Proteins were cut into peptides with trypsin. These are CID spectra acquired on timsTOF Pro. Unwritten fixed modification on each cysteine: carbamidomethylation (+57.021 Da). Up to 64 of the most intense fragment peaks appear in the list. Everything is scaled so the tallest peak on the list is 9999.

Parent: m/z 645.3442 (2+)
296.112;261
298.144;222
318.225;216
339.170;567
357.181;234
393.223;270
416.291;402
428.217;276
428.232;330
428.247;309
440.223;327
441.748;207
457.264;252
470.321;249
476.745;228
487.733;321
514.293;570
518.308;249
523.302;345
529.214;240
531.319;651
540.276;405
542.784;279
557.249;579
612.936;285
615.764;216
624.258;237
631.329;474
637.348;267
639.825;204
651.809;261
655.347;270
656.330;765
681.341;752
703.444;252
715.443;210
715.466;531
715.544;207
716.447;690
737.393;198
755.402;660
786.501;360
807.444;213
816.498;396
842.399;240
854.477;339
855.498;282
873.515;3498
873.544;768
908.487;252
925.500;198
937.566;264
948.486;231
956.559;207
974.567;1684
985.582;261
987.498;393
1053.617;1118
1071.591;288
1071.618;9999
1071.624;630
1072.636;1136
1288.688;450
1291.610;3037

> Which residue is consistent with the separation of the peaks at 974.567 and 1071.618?
The difference is 97.051, which corresponds to proline (P), residue mass 97.053.

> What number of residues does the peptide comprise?
Its length is 13 residues.

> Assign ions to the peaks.
416.29 (y4), 531.32 (y5 +D), 715.44 (y7 +AL), 873.52 (y9 +SA), 974.57 (y10 +T), 1071.62 (y11 +P), 514.29 (y5-17), 855.50 (y9-18), 956.56 (y10-18), 557.25 (b6-18), 357.18 (internal PTSA), 428.22 (internal PTSAA)

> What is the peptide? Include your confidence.
- SMPTSAALDVVAK [99%]

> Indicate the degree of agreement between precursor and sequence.
Compared with the calculated m/z (645.3421), the error amounts to +3.2 ppm.

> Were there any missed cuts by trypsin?
There are none.

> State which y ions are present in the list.
y4, y5, y7, y9, y10 and y11.